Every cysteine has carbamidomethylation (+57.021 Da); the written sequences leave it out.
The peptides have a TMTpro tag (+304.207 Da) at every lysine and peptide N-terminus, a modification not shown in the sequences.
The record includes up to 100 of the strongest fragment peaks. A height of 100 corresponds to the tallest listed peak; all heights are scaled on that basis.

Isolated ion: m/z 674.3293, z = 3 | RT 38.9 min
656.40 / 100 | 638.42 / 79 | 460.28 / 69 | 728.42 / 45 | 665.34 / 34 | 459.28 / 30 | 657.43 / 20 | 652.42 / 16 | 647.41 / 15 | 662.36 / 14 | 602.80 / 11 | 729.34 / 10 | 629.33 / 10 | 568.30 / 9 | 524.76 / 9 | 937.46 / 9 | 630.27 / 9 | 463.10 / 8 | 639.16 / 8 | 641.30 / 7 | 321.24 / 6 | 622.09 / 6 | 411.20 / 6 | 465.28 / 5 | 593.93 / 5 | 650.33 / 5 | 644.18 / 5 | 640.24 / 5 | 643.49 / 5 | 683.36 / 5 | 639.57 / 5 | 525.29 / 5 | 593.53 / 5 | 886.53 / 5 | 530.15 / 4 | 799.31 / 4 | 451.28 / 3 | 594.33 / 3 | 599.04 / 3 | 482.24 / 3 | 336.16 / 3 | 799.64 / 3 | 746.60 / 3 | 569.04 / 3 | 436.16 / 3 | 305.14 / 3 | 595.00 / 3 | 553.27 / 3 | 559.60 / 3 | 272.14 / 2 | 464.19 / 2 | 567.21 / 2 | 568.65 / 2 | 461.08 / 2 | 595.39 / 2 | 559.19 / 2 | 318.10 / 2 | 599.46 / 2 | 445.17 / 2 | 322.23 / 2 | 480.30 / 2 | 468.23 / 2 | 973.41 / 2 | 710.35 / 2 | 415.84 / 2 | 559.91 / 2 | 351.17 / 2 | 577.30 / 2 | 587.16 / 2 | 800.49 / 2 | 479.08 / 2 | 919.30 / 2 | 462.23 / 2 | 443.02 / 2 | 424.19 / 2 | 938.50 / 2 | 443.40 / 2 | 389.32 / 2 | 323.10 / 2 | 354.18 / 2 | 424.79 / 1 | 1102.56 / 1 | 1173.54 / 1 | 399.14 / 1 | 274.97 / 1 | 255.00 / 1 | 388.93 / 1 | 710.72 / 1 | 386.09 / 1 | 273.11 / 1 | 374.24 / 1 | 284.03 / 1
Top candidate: SSGNPTAESSAPTPEER
Confidence: 0.90
Modifications: only the fixed ones
Calculated monoisotopic mass: 2019.9670 Da
Bonds covered: 7 of 16
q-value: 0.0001
Source protein: serine-type D-Ala-D-Ala carboxypeptidase (KY5_3489c, A0A291QAI1)
Location: 14-30
Measured neutral mass: 2019.966 Da
Residues whose order the peaks leave open: S1-N4, P5-A7, P12-T13, P14-R17
Ions assigned:
451.28: a2
460.28: b7(2+)
524.76: b8(2+)
530.15: y4
568.30: b9(2+)
602.80: b10-H2O(2+)
647.41: b11(2+)
650.33: b4
728.42: y6
799.31: y7
886.53: y8

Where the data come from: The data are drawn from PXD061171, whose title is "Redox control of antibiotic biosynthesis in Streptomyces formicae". The sample was obtained from Streptomyces formicae. Recorded for this sample: material: whole-cell biomass; medium: SFM agar; time: 5 days growth. Digestion of the proteins employed trypsin. Instrument = Orbitrap Eclipse; fragmentation = CID. The fragment scans are low resolution (about ±0.5 m/z).